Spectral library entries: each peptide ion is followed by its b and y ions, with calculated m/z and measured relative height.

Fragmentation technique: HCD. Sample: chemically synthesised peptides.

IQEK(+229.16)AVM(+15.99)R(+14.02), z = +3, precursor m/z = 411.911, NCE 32
1) x=189.135 y=26 y1
2) x=242.150 y=24 b2
3) x=336.170 y=15 y2
4) x=432.270 y=25 y5++
5) x=435.238 y=11 y3
6) x=496.792 y=100 y6++
7) x=506.276 y=23 y4
8) x=560.821 y=73 y7++

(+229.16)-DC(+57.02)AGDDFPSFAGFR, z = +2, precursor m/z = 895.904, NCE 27
1) x=345.197 y=29 b1
2) x=748.313 y=43 b5
3) x=781.399 y=14 y7
4) x=863.340 y=100 b6
5) x=928.468 y=71 y8
6) x=1010.409 y=14 b7
7) x=1043.495 y=29 y9

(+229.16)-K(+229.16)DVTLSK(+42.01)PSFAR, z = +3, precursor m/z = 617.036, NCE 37
1) x=175.119 y=22 y1
2) x=246.156 y=2 y2
3) x=289.158 y=3 y5++
4) x=294.218 y=4 b1++
5) x=351.731 y=100 b2++
6) x=393.224 y=2 y3
7) x=401.265 y=16 b3++
8) x=451.789 y=25 b4++
9) x=480.257 y=5 y4
10) x=508.331 y=15 b5++
11) x=551.847 y=15 b6++
12) x=577.309 y=40 y5
13) x=587.428 y=2 b1
14) x=636.900 y=30 b7++
15) x=702.455 y=6 b2
16) x=728.942 y=6 b9++
17) x=747.415 y=7 y6
18) x=801.523 y=2 b3
19) x=802.477 y=1 b10++
20) x=834.447 y=18 y7
21) x=837.995 y=5 b11++
22) x=902.571 y=3 b4
23) x=947.531 y=10 y8
24) x=1015.655 y=3 b5
25) x=1048.579 y=13 y9
26) x=1102.687 y=3 b6
27) x=1147.647 y=13 y10
28) x=1262.674 y=4 y11
29) x=1272.793 y=1 b7

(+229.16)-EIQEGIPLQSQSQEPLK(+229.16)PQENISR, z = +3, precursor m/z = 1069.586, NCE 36
1) x=175.119 y=10 y1
2) x=262.151 y=5 y2
3) x=359.213 y=30 b1
4) x=375.235 y=2 y3
5) x=472.297 y=18 b2
6) x=489.278 y=13 y4
7) x=600.355 y=19 b3
8) x=600.849 y=7 y8++
9) x=618.321 y=4 y5
10) x=705.917 y=41 y10++
11) x=729.398 y=21 b4
12) x=746.379 y=2 y6
13) x=770.438 y=7 y11++
14) x=786.419 y=64 b5
15) x=834.468 y=4 y12++
16) x=843.432 y=78 y7
17) x=877.984 y=7 y13++
18) x=899.504 y=100 b6
19) x=942.013 y=3 y14++
20) x=985.529 y=7 y15++
21) x=996.556 y=3 b7
22) x=1049.558 y=4 y16++
23) x=1106.100 y=1 y17++
24) x=1109.640 y=12 b8
25) x=1154.627 y=33 y18++
26) x=1182.662 y=13 b17++
27) x=1200.690 y=8 y8
28) x=1211.169 y=2 y19++
29) x=1231.189 y=1 b18++
30) x=1237.699 y=9 b9
31) x=1239.679 y=7 y20++
32) x=1304.201 y=3 y21++
33) x=1313.774 y=3 y9
34) x=1324.731 y=3 b10
35) x=1359.739 y=3 b20++
36) x=1368.230 y=2 y22++
37) x=1410.827 y=33 y10
38) x=1416.761 y=1 b21++
39) x=1452.790 y=2 b11
40) x=1516.819 y=3 b23++
41) x=1539.869 y=7 y11
42) x=1667.880 y=3 b13
43) x=1754.960 y=4 y13
44) x=1796.923 y=3 b14

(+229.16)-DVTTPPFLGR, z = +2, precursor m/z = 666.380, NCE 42
1) x=175.119 y=50 y1
2) x=232.140 y=14 y2
3) x=295.176 y=1 y5++
4) x=343.703 y=1 y6++
5) x=345.197 y=100 b1
6) x=444.266 y=33 b2
7) x=492.293 y=4 y4
8) x=545.313 y=40 b3
9) x=589.346 y=11 y5
10) x=646.361 y=81 b4
11) x=686.398 y=49 y6
12) x=743.414 y=6 b5
13) x=787.446 y=9 y7
14) x=888.494 y=12 y8
15) x=987.562 y=33 y9

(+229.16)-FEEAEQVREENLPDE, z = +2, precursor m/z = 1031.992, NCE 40
1) x=148.060 y=4 y1
2) x=263.087 y=34 y2
3) x=360.140 y=87 y3
4) x=377.239 y=86 b1
5) x=473.224 y=9 y4
6) x=506.281 y=87 b2
7) x=609.819 y=16 b8++
8) x=635.324 y=100 b3
9) x=674.341 y=10 b9++
10) x=706.361 y=76 b4
11) x=738.862 y=28 b10++
12) x=795.883 y=47 b11++
13) x=835.404 y=94 b5
14) x=852.426 y=23 b12++
15) x=958.465 y=18 b14++
16) x=963.462 y=95 b6
17) x=1001.453 y=9 y8
18) x=1062.531 y=25 b7
19) x=1100.522 y=9 y9
20) x=1228.580 y=9 y10
21) x=1357.623 y=3 y11
22) x=1428.660 y=11 y12
23) x=1557.703 y=5 y13
24) x=1590.760 y=2 b11
25) x=1686.745 y=3 y14

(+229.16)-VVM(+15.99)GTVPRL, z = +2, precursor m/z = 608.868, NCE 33
1) x=288.203 y=2 y2
2) x=329.239 y=100 b1
3) x=385.256 y=25 y3
4) x=428.307 y=37 b2
5) x=484.324 y=18 y4
6) x=543.321 y=28 b8++
7) x=575.342 y=8 b3
8) x=585.372 y=5 y5
9) x=632.364 y=3 b4
10) x=642.393 y=25 y6
11) x=733.412 y=18 b5
12) x=789.429 y=11 y7
13) x=832.480 y=32 b6
14) x=888.497 y=21 y8

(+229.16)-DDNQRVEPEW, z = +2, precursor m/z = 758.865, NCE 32
1) x=205.097 y=6 y1
2) x=334.140 y=3 y2
3) x=345.197 y=45 b1
4) x=429.717 y=17 b5++
5) x=431.193 y=32 y3
6) x=460.224 y=100 b2
7) x=479.251 y=8 b6++
8) x=543.773 y=90 b7++
9) x=560.235 y=2 y4
10) x=574.267 y=6 b3
11) x=592.299 y=5 b8++
12) x=656.820 y=58 b9++
13) x=702.326 y=5 b4
14) x=815.405 y=3 y6
15) x=943.463 y=2 y7
16) x=957.495 y=2 b6
17) x=1057.506 y=50 y8
18) x=1086.538 y=6 b7
19) x=1172.533 y=18 y9

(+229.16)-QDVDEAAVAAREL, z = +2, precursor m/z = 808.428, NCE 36
1) x=132.102 y=1 y1
2) x=261.145 y=3 y2
3) x=358.229 y=10 b1
4) x=417.246 y=6 y3
5) x=473.256 y=100 b2
6) x=488.283 y=7 y4
7) x=559.320 y=10 y5
8) x=572.324 y=13 b3
9) x=658.388 y=5 y6
10) x=678.359 y=7 b11++
11) x=687.351 y=52 b4
12) x=742.881 y=1 b12++
13) x=800.462 y=21 y8
14) x=816.394 y=29 b5
15) x=887.431 y=16 b6
16) x=929.505 y=25 y9
17) x=958.468 y=25 b7
18) x=1044.532 y=4 y10
19) x=1057.536 y=6 b8
20) x=1128.573 y=4 b9
21) x=1143.600 y=12 y11
22) x=1199.611 y=2 b10
23) x=1258.627 y=1 y12

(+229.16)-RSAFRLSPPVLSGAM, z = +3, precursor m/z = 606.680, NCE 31
1) x=150.058 y=77 y1
2) x=221.095 y=28 y2
3) x=278.117 y=6 y3
4) x=365.149 y=8 y4
5) x=478.233 y=4 y5
6) x=524.317 y=6 b7++
7) x=621.369 y=2 b9++
8) x=670.904 y=68 b10++
9) x=727.446 y=61 b11++
10) x=770.962 y=29 b12++
11) x=799.472 y=100 b13++
12) x=834.991 y=58 b14++